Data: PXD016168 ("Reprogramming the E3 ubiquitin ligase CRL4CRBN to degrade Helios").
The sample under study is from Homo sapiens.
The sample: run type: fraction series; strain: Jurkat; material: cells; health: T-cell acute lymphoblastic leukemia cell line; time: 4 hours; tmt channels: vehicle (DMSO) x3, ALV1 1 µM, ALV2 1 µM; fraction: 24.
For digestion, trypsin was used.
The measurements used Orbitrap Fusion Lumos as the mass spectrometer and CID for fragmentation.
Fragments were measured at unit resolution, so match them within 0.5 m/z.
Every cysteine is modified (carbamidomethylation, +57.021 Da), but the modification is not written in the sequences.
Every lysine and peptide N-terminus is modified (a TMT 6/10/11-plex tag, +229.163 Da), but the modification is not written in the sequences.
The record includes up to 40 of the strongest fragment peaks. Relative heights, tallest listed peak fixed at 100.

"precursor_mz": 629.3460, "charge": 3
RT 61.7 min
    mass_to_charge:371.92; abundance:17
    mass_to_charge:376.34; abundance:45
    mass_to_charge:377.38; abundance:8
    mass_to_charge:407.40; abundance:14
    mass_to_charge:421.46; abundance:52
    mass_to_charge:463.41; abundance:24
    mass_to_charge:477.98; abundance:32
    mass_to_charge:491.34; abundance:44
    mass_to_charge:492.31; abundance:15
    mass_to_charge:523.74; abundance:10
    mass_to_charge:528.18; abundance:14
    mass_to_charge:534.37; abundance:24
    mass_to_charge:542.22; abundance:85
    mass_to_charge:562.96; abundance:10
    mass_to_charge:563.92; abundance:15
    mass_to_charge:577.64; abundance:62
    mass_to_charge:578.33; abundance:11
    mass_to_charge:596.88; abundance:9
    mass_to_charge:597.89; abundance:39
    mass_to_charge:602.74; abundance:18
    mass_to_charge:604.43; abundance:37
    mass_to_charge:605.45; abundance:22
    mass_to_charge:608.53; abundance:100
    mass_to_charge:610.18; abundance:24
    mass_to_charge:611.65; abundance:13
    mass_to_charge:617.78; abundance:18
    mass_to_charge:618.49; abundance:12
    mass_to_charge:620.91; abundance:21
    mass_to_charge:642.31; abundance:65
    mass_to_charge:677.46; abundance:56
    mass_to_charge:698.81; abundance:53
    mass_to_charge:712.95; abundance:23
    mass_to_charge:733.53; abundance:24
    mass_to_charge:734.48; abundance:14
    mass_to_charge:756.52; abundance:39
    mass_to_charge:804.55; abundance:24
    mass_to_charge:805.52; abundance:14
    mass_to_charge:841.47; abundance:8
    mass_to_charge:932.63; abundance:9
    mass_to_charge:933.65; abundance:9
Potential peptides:
1) NM(ox)HNVLQAELDK | 99%
Mods: oxidation on M2; Molecular formula: C75[13C]8H138N20[15N]2O25S; Calculated monoisotopic mass: 1885.0133 Da; Precursor mass error: +1.5 ppm; Bonds covered: 7 of 11; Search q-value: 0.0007; Protein match: Centromere protein F (CENPF, P49454); Location: 430-441; Observed mass: 1885.016 Da; Residues whose order the peaks leave open: N1-N4, L10-D11
Fragment matches:
  371.92 b4^2
  376.34 y1
  377.38 y1 isotope
  421.46 b5^2
  463.41 a2
  477.98 b6^2
  491.34 y2 or b2
  542.22 b7^2
  563.92 y8-18^2
  577.64 b8^2
  604.43 y3
  642.31 b9^2
  698.81 y10^2 or b10^2
  733.53 y4
  734.48 y4 isotope
  804.55 y5
  805.52 y5 isotope
  841.47 b5
  932.63 y6